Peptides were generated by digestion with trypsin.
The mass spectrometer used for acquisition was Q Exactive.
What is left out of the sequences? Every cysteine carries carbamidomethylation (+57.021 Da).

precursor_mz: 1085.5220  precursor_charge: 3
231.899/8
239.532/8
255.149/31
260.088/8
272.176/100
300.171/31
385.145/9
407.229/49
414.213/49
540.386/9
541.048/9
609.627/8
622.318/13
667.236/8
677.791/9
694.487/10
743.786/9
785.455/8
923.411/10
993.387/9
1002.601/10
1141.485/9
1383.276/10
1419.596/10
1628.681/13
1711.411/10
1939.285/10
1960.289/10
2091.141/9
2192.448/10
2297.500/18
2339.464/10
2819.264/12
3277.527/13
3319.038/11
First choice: WINVNTLALVTDSTVYHWSMEGDSQPYK (0.60); alternatively anything else (0.40)
Precursor neutral mass: 3253.544 Da
Annotated peaks: 260.088 internal-GDS; 272.176 a2; 300.171 b2; 407.229 y3; 414.213 b3; 622.318 y5; 923.411 y8; 1141.485 y10